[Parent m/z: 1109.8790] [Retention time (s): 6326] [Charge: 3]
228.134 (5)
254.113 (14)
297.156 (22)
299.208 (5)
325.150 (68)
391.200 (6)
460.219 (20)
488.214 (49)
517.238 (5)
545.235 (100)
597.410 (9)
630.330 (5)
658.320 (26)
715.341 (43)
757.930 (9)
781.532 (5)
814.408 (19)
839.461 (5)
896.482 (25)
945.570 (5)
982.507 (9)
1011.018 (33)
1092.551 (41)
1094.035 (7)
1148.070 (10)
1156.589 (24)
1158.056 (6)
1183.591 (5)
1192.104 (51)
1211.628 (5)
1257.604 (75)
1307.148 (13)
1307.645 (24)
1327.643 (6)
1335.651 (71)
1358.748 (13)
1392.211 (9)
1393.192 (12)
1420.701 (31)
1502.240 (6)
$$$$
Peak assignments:
y5: 597.410
y5²⁺: 299.208
y7: 781.532
y12: 1358.748
y13²⁺: 757.930
y14²⁺: 839.461
y15²⁺: 896.482
y17²⁺: 982.507
y18²⁺: 1011.018
y19²⁺: 1092.551
y20²⁺: 1156.589
y21²⁺: 1192.104
y22²⁺: 1257.604
y23²⁺: 1307.148
y24²⁺: 1335.651
y25²⁺: 1392.211
y26²⁺: 1420.701
y27²⁺: 1502.240
b3: 254.113
b4: 325.150
b5: 488.214
b6: 545.235
b7: 658.320
b8: 715.341
b9: 814.408
y20-NH3²⁺: 1148.070
y21-NH3²⁺: 1183.591
a4: 297.156
a5: 460.219
a6: 517.238
int(GLG): 228.134
int(YGLG): 391.200
y23²⁺ M+1: 1307.645
Candidate peptides:
1) [-17.0265]-QAAAYGLGVMAQYGGDNYRPFCTEALPLLVR	0.99
Calculated monoisotopic mass: 3326.6216 Da
Intensity explained: 95%
Protein: Importin-5 (IPO5, O00410)
Protein positions: 923-953
Species: Homo sapiens
Measured neutral mass: 3326.615 Da

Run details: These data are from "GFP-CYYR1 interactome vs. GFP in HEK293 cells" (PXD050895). The sample analysed here came from Homo sapiens. Recorded for this sample: strain: HEK293; material: cell lysate; extract: GFP-Trap affinity pull-down. Protein cleavage by trypsin. Instrument: Q Exactive HF-X (fragmentation by HCD).